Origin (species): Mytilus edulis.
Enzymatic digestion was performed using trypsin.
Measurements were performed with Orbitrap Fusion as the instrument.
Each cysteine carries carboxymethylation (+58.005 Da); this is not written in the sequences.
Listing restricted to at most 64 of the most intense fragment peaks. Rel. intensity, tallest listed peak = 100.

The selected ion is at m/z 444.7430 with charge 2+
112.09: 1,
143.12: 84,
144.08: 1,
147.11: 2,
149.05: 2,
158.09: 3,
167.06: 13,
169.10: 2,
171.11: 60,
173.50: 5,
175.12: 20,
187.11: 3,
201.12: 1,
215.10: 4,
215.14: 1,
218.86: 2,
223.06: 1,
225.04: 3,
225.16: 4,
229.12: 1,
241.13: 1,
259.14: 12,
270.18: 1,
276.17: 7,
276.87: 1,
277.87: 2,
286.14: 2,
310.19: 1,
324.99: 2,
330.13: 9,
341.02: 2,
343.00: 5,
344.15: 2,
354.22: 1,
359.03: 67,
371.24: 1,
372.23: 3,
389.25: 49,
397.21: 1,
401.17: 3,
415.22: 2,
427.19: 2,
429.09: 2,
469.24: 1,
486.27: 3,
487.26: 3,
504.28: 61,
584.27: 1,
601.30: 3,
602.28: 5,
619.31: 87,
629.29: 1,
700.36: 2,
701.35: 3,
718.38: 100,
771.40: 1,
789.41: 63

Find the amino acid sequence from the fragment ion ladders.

Given a precursor m/z of 444.7430 and a charge of 2+, the neutral mass equals 887.471 Da.

The y ions, taken from the C-terminus, build up from water plus a proton (19.018):
y1 175.12: +156.10 = R
y2 276.17: +101.05 = T
y3 389.25: +113.08 = L/I
y4 504.28: +115.03 = D
y5 619.31: +115.03 = D
y6 718.38: +99.07 = V
y7 789.41: +71.03 = A
Last y ion to MH+: 99.07 = V

b ladder, starting at 1.007 for a proton, read from the N-terminus:
b2 171.11: +170.10 = a gap consistent with A + V, or G + L/I
b3 270.18: +99.07 = V

The match is the peptide VAVDDLTR. Its calculated mass is 887.471 Da. Caveat: nothing in these steps tells L from I.

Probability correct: 99%
Peak annotations: 112.09 (immonium R-NH3); 143.12 (a2); 158.09 (y1-NH3); 171.11 (b2); 175.12 (y1); 187.11 (int(VD-CO)); 201.12 (int(DL-CO)); 215.10 (int(VD)); 215.14 (int(LT)); 229.12 (int(DL)); 259.14 (y2-NH3); 270.18 (b3); 276.17 (y2); 286.14 (int(AVD)); 330.13 (int(VDD)); 344.15 (int(DDL)); 371.24 (y3-H2O); 372.23 (y3-NH3); 389.25 (y3); 401.17 (int(AVDD)); 486.27 (y4-H2O); 487.26 (y4-NH3); 504.28 (y4); 601.30 (y5-H2O); 602.28 (y5-NH3); 619.31 (y5); 700.36 (y6-H2O); 701.35 (y6-NH3); 718.38 (y6); 771.40 (y7-H2O); 789.41 (y7)